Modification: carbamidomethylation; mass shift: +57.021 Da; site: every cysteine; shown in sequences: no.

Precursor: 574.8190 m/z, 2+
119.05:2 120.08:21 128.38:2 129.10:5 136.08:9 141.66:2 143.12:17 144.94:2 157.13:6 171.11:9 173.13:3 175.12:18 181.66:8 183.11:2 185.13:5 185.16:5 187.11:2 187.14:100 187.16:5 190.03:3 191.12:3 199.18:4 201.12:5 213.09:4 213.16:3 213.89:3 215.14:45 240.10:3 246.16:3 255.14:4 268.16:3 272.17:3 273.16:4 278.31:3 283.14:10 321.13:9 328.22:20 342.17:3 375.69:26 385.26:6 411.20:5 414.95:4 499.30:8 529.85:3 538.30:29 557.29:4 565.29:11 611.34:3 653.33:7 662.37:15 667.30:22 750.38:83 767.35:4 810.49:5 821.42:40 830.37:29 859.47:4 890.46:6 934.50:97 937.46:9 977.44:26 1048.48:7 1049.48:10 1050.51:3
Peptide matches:
1. TILAPDYVTR (99%)
Modifications: none | Formula: C52H85N13O16 | Calculated mass: 1147.6237 Da | Mass error: -0.2 ppm | Matched intensity: 61% | Backbone bonds with an ion: 6 of 9 | From protein: Uncharacterized glycosyltransferase Rv1524 (Rv1524, P9WN07) | Location: 375-384 | Neutral mass: 1147.623 Da | Residues the ladder does not order: T1-I2, Y7-T9
Interpreted peaks: 136.08 = immonium Y; 157.13 = int LA-CO; 173.13 = int VT-CO; 175.12 = y1+; 183.11 = int VT-H2O; 185.13 = int LA; 187.14 = a2+; 201.12 = int VT; 213.09 = int PD; 215.14 = b2+; 328.22 = b3+; 375.69 = y6++; 538.30 = y4+; 611.34 = b6+; 653.33 = y5+; 750.38 = y6+; 821.42 = y7+; 934.50 = y8+
Likely co-fragmented peptide: VAFYEEYAR (2+, m/z 574.27): 171.11 = b2+; 246.16 = y2+; 667.30 = y5+; 830.37 = y6+; 977.44 = y7+; 1048.48 = y8+

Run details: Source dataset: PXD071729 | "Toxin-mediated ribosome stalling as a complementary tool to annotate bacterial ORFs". Source organism: Mycobacterium tuberculosis H37Rv. Protein cleavage by trypsin. Data were collected on Orbitrap Eclipse.